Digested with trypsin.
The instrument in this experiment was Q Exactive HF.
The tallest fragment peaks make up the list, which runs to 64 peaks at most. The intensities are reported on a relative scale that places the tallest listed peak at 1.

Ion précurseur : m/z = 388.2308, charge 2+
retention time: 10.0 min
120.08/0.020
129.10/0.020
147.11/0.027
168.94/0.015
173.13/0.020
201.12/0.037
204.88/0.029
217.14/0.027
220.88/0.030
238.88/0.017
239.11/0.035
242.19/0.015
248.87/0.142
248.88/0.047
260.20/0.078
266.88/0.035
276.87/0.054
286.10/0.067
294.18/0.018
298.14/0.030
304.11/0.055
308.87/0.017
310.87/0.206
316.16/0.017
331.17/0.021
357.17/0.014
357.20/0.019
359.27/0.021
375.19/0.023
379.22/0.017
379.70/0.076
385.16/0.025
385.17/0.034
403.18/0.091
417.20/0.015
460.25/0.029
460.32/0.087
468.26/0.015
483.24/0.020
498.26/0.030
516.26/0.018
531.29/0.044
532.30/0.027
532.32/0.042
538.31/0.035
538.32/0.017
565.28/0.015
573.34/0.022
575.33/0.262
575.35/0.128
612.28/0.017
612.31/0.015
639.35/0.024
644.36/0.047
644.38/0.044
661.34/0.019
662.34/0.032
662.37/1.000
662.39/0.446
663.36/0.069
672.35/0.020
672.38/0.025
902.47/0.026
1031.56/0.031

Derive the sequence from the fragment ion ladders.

With m/z 388.2308 and charge 2+, the precursor has a neutral mass of 774.447 Da.

Series: y; read from: C-terminus; start: water plus a proton (19.018):
y1 147.11: +128.09 = K
y2 260.20: +113.09 = L/I
y4 460.32: +200.12 = a gap (could be L/I + S, or T + V, in either order)
y5 575.33: +115.01 = D
y6 662.37: +87.04 = S
Beyond the last y ion, up to the whole peptide (MH+): 113.08 = L/I

Beginning at a proton (1.007), read the b ions from the N-terminus:
b2 201.12: +200.11 = a gap (could be L/I + S, or T + V, in either order)
b4 417.20: +216.08 = a gap (could be C + L/I, or D + T, or E + S, in either order)
b5 516.26: +99.06 = V
MH+ less water exceeds the last b ion by 241.18, corresponding to a gap (could be K + L/I, in either order)

Between the cleavages of b 417.20 and y 460.32, by the precursor mass: 101.06 = T

Spectrum assigned to ISDTVLK (calc. 774.449 Da). Caveat: nothing in these steps tells L from I.

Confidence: very high, 98%
Peaks accounted for:
m/z 147.11: y1+
m/z 260.20: y2+
m/z 460.32: y4+
m/z 575.33: y5+
m/z 662.37: y6+
m/z 201.12: b2+
m/z 417.20: b4+
m/z 516.26: b5+
m/z 129.10: y1-H2O+
m/z 644.36: y6-H2O+
m/z 298.14: b3-H2O+
m/z 498.26: b5-H2O+
m/z 173.13: a2+
m/z 379.22: parent-H2O++
m/z 286.10: internal SDT-H2O
m/z 304.11: internal SDT
m/z 403.18: internal SDTV